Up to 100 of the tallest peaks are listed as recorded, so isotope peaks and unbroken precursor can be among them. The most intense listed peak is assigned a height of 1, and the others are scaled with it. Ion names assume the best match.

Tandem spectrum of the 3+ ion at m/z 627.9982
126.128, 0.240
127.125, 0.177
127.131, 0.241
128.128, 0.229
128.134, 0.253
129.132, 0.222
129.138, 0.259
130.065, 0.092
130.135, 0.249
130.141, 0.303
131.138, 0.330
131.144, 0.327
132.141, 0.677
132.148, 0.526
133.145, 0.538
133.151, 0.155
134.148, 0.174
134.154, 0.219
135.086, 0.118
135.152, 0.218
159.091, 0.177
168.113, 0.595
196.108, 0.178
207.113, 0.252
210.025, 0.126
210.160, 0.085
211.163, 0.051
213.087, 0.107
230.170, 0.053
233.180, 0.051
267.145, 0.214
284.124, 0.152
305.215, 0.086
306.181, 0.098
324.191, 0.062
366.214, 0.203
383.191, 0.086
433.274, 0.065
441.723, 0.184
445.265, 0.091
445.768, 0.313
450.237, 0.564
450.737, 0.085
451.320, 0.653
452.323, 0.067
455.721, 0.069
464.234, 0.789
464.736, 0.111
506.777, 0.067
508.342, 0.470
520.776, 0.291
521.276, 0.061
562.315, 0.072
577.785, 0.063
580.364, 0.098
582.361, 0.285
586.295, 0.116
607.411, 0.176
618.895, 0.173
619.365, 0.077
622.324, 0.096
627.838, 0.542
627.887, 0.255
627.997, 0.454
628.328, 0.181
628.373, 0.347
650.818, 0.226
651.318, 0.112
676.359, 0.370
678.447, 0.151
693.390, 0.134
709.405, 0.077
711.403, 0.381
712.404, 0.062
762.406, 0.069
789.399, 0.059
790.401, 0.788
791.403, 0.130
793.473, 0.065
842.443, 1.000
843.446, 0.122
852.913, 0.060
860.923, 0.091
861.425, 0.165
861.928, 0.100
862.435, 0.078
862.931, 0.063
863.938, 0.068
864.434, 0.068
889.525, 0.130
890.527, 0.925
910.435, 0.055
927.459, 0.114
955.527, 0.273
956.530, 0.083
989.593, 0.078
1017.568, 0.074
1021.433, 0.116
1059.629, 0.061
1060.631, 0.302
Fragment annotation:
451.320 → y1 +K(tmtpro)
582.361 → y2 +M
711.403 → y3 +E
842.443 → y4 +M
955.527 → y5 +L
433.274 → b1 +(tmtpro)-Q
562.315 → b2 +E
676.359 → b3 +N
790.401 → b4 +N
927.459 → b5 +H
464.234 → b5^2
520.776 → b6^2 +L
586.295 → b7^2 +M
650.818 → b8^2 +E
693.390 → y3-18
910.435 → b5-17
455.721 → b5-17^2
577.785 → b7-17^2
762.406 → a4
622.324 → parent-17^3
627.997 → parent^3
305.215 → intact tag
126.128 → reporter ion
127.125 → reporter ion
127.131 → reporter ion
128.128 → reporter ion
128.134 → reporter ion
129.132 → reporter ion
129.138 → reporter ion
130.135 → reporter ion
130.141 → reporter ion
131.138 → reporter ion
131.144 → reporter ion
132.141 → reporter ion
132.148 → reporter ion
133.145 → reporter ion
133.151 → reporter ion
134.148 → reporter ion
134.154 → reporter ion
135.152 → reporter ion
452.323 → y1+i
464.736 → b5^2+i
521.276 → b6^2+i
628.328 → parent^3+i
651.318 → b8^2+i
712.404 → y3+i
791.403 → b4+i
843.446 → y4+i
956.530 → y5+i
Ranking:
#1 (tmtpro)-QENNHLMEMK(tmtpro) (confident, 99%)
PTMs: a TMTpro tag on the N-terminus and a TMTpro tag on K10
Calculated monoisotopic mass: 1880.9734 Da
Precursor error: -0.3 ppm
Explained intensity: 59%
Bonds covered: 9 of 9
Protein's organism: Mus musculus
Precursor neutral mass: 1880.973 Da

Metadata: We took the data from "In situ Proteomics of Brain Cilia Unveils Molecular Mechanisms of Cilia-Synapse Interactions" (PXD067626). Taxon: Mus musculus. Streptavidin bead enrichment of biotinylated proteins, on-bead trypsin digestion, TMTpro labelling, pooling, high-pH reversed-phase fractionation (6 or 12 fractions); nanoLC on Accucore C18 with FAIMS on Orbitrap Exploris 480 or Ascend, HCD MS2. The sample: extract: streptavidin-enriched biotinylated proteins; fraction: fraction 4. Cleavage enzyme: trypsin. Fragmentation was done with HCD.